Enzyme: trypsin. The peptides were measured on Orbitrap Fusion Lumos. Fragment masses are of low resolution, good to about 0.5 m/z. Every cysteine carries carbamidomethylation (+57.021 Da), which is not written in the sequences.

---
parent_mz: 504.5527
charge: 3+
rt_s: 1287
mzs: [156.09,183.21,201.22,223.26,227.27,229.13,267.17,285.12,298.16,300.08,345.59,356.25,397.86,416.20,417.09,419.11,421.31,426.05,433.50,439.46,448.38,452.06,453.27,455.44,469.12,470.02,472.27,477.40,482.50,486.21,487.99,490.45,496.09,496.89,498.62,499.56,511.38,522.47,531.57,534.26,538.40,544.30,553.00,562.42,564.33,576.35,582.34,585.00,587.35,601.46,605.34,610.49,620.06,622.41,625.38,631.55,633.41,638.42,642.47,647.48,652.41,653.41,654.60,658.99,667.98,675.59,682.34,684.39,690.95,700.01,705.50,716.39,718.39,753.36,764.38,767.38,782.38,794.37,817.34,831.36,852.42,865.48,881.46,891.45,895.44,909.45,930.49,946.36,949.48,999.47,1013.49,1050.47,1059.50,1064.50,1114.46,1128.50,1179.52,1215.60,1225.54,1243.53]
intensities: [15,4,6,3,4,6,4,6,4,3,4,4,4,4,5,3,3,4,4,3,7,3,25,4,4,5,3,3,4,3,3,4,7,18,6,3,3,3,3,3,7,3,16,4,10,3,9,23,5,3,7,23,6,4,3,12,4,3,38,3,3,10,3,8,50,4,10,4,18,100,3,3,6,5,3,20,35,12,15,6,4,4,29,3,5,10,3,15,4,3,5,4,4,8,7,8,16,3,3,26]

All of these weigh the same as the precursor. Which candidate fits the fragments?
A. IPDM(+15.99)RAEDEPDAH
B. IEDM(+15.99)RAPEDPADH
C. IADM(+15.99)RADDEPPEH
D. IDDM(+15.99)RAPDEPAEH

Candidate D: IDDM(+15.99)RAPDEPAEH. The counts of b and y ions that match are 6 for A, 4 for B, 6 for C and 19 for D.

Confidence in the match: 0.99
Matched peaks:
156.09 → y1
285.12 → y2
356.25 → y3
453.27 → y4
582.34 → y5
794.37 → y7
397.86 → y7^2
865.48 → y8
511.38 → y9^2
585.00 → y10^2
642.47 → y11^2
700.01 → y12^2
229.13 → b2
718.39 → b6
930.49 → b8
1059.50 → b9
267.17 → y2-18
564.33 → y5-18
690.95 → y12-18^2
201.22 → a2